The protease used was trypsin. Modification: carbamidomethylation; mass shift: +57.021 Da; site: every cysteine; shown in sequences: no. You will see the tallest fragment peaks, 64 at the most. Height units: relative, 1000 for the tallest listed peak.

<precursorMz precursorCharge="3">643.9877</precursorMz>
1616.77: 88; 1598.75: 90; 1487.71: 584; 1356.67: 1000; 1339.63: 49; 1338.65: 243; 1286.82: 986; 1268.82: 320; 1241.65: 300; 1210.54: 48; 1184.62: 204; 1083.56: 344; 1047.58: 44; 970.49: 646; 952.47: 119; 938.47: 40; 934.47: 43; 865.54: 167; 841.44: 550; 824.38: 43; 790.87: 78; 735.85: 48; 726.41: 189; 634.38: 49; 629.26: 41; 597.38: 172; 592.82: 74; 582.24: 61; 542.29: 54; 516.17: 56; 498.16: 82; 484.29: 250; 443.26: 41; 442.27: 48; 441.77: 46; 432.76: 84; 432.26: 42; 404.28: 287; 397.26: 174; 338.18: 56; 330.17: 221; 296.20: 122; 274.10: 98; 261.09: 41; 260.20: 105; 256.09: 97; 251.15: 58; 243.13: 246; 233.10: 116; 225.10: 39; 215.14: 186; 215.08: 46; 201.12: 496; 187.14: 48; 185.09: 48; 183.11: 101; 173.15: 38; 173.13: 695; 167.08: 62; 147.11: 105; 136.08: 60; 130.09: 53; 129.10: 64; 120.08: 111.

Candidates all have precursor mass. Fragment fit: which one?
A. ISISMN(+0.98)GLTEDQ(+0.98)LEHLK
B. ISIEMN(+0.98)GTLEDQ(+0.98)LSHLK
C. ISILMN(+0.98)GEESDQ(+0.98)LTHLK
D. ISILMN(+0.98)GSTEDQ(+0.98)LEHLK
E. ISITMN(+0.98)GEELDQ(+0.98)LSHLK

Result: B, ISIEMN(+0.98)GTLEDQ(+0.98)LSHLK. Per candidate, the matched b and y ions number 5 for A, 18 for B, 5 for C, 5 for D and 11 for E.

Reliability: confident
Assigned peaks:
147.11	y1
260.20	y2
397.26	y3
484.29	y4
597.38	y5
726.41	y6
841.44	y7
970.49	y8
1083.56	y9
542.29	y9²⁺
1184.62	y10
592.82	y10²⁺
1241.65	y11
1356.67	y12
1487.71	y13
1616.77	y14
201.12	b2
443.26	b4
129.10	y1-H2O
130.09	y1-NH3
952.47	y8-H2O
1338.65	y12-H2O
1339.63	y12-NH3
735.85	y13-NH3²⁺
1598.75	y14-H2O
183.11	b2-H2O
296.20	b3-H2O
173.13	a2
187.14	int(TL-CO)
215.14	int(TL)
225.10	int(SH)
233.10	int(EM-CO)
243.13	int(IE)
251.15	int(HL)
256.09	int(N(+0.98)GT-H2O)
261.09	int(EM)
274.10	int(N(+0.98)GT)
330.17	int(SIE)